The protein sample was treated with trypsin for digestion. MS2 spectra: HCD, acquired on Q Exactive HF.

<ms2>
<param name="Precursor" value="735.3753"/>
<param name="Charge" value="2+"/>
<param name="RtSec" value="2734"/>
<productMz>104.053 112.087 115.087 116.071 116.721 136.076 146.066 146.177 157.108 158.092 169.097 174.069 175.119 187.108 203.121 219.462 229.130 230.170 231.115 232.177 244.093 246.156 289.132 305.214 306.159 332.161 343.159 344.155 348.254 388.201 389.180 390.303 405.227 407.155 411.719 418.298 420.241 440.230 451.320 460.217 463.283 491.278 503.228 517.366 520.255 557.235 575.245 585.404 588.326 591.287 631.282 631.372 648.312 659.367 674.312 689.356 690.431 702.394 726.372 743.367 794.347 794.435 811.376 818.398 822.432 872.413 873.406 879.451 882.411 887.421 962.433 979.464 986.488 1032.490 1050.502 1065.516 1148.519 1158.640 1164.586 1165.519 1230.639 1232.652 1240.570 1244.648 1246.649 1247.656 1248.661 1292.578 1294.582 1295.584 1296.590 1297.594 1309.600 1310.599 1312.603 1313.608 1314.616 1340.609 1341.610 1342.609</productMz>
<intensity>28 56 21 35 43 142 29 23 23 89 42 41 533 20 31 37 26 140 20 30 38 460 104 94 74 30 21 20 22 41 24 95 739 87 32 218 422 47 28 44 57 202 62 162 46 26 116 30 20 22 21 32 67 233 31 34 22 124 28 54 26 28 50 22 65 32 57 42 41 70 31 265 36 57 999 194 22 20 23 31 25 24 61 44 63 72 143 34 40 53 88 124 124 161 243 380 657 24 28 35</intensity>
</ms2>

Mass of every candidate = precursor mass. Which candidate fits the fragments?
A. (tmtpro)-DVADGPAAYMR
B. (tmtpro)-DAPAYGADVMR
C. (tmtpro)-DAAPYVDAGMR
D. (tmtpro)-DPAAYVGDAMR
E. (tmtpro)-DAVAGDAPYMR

B, which is (tmtpro)-DAPAYGADVMR.

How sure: 99%
Peak labels:
Imm-M: 104.053
Imm-R-NH3: 112.087
Imm-Y: 136.076
y_1-H2O: 157.108
y_1-NH3: 158.092
AP internal: 169.097
y_1: 175.119
VM-CO internal: 203.121
VM internal: 231.115
GAD internal: 244.093
y_2-NH3: 289.132
tag ion: 305.214
y_2: 306.159
PAY internal: 332.161
GADV internal: 343.159
y_3-NH3: 388.201
PAYG internal: 389.180
y_3: 405.227
YGAD internal: 407.155
b_1: 420.241
PAYGA internal: 460.217
a_2: 463.283
b_2: 491.278
y_4-NH3: 503.228
y_4: 520.255
PAYGAD internal: 575.245
b_3: 588.326
y_5: 591.287
y_6-NH3: 631.282
a_4: 631.372
y_6: 648.312
b_4: 659.367
precursor-H2O++: 726.372
y_7-NH3: 794.347
a_5: 794.435
y_7: 811.376
b_5: 822.432
b_6: 879.451
y_8: 882.411
y_9-NH3: 962.433
y_9: 979.464
y_10-H2O: 1032.490
y_10: 1050.502
b_8: 1065.516
b_9: 1164.586